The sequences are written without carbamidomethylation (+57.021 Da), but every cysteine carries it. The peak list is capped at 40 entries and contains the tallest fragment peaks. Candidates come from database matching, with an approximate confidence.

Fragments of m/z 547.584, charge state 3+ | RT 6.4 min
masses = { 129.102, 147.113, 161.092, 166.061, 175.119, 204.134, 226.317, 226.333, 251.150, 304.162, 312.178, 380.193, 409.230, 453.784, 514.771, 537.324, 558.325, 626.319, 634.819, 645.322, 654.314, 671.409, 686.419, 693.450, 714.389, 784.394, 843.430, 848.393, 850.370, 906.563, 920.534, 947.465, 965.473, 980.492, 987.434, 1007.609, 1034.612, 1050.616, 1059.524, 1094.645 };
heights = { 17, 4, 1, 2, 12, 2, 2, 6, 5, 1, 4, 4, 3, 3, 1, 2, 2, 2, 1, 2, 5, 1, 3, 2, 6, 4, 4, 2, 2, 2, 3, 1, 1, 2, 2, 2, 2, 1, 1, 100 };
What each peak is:
mz,ion
147.113,y1 +K
204.134,y2 +G
850.370,y8
987.434,y9 +H
654.314,b5
848.393,b7 +HG
947.465,b8 +V
129.102,y1-H2O
626.319,a5
Top hit: RICSHHGVCSNEGK
Match probability: 90%
Monoisotopic mass: 1639.7307 Da | Matched intensity: 17% | Backbone bonds with an ion: 6 of 13 | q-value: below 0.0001 | Source protein: ADAM metallopeptidase domain 11 (Adam11, D4A6U1) | Observed mass: 1639.730 Da

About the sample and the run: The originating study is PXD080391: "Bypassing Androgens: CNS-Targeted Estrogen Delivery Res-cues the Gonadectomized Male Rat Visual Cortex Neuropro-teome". In terms of species, the sample is from Rattus norvegicus. Conditions of this sample: strain: Brown Norway; material: visual cortex; treatment: orchiectomy. The enzyme used for digestion was trypsin. MS/MS acquired on Orbitrap Exploris 480.